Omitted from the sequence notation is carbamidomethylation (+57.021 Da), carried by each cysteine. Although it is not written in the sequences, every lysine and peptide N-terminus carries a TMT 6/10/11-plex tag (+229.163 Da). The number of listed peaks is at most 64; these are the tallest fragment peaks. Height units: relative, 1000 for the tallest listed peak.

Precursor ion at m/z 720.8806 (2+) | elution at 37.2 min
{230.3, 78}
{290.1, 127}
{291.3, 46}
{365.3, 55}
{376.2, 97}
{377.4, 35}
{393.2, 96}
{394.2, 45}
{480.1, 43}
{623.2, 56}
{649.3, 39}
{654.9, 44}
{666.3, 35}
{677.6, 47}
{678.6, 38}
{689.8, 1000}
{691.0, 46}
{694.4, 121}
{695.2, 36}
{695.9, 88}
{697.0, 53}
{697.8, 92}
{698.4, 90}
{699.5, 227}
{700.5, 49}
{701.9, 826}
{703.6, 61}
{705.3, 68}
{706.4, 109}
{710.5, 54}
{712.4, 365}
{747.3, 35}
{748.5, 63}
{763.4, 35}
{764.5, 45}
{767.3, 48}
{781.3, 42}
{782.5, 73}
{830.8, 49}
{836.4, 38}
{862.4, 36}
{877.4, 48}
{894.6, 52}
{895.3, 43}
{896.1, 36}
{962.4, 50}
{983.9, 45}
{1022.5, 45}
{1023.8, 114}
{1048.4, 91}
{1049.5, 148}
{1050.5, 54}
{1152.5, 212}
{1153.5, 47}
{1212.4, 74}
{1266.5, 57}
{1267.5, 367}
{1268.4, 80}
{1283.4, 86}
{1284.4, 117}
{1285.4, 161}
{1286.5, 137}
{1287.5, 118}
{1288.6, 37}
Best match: YSTISLQEDR, probability 90%
Modifications: only the fixed ones
Formula: C59[13C]4H102N15[15N]O22
Bond coverage: 8 of 9
Source protein: Hyccin 2 (Hycc2, Q8C729)
Organism: Mus musculus
Precursor neutral mass: 1439.747 Da
Order not fixed by the main ion series: T3-I4
Peak assignments: {"y2": 290.1, "b4": 694.4, "b1": 393.2, "y9": 1048.4, "b9": 1266.5, "b6": 894.6, "b7": 1022.5, "b2": 480.1, "b5": 781.3, "b4 M+1": 695.2, "b5-18": 763.4, "y6": 747.3, "a4": 666.3}

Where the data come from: The study's record names Homo sapiens and Mus musculus. Recorded for this sample: material: hippocampus; tmt channels: Ubqln2 knockout and wild type littermates mixed; method: TMT10-plex SPS-MS3, Orbitrap Fusion; fraction: 2. Proteins were digested with trypsin. How were the ions fragmented? By CID. Fragment masses are of low resolution, good to about 0.5 m/z.